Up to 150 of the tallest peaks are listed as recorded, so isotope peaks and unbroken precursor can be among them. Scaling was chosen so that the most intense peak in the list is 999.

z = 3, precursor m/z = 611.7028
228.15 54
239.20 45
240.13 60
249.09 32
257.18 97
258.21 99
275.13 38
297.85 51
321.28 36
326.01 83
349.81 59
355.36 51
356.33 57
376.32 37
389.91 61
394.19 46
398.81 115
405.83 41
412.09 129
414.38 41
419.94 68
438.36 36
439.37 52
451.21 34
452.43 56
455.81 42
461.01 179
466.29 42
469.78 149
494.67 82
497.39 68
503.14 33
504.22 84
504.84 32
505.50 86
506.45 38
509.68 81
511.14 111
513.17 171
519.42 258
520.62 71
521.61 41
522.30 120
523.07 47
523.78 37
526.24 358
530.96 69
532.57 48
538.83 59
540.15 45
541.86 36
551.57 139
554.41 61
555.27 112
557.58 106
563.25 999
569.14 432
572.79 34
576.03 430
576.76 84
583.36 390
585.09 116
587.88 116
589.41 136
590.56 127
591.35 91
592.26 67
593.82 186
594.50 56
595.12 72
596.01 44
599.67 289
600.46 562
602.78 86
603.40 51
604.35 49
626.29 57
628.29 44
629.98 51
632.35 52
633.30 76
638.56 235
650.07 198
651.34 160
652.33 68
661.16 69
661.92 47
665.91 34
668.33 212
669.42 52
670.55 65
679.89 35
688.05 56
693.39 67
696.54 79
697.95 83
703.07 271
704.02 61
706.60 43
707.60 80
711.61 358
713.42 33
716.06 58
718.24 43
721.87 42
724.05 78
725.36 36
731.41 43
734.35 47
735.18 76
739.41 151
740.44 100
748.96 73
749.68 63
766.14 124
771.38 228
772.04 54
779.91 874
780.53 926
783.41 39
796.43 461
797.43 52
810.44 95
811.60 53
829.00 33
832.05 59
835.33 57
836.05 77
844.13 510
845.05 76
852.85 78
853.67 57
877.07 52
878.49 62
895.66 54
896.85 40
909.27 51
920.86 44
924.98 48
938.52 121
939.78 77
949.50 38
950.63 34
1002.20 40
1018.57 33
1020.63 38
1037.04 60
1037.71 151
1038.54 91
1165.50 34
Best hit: KIRDILAQVKQQHQK (very high)
Mods: none
Error: +6.6 ppm
Intensity explained: 40%
Cleavages seen: 10 of 14
From protein: Insulin-like growth factor 2 mRNA-binding protein 1 (IGF2BP1, Q9NZI8)
Residues: 552-566
Precursor neutral mass: 1832.087 Da
Order taken from the database: I2-D4
Peak identities: 257.18 y2-H2O or b4^2+, 258.21 y2-NH3, 275.13 y2, 398.81 y6^2+, 412.09 y3, 461.01 b8-H2O^2+, 469.78 b8^2+, 513.17 b4, 519.42 b9^2+, 522.30 y4-H2O, 563.25 b14^3+, 569.14 y14^3+, 583.36 b10^2+, 638.56 b11-H2O^2+, 651.34 y5-NH3, 652.33 y5-NH3 13C, 668.33 y5, 669.42 y5 13C, 711.61 b12^2+, 739.41 b6, 779.91 b13^2+, 796.43 y6, 797.43 y6 13C, 810.44 b7, 811.60 b7 13C, 844.13 b14^2+, 938.52 b8, 1037.71 b9, 1038.54 b9 13C

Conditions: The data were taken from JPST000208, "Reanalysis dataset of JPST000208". The biological material was derived from Homo sapiens. Sample details: material: cultured cells; health: colorectal cancer; mixed cell lines: SW480 (non-metastatic) and SW620 (metastatic). Digestion enzyme: trypsin. Mass spectrometer: LTQ Orbitrap Velos. MS2 resolution: low (0.5 m/z tolerance).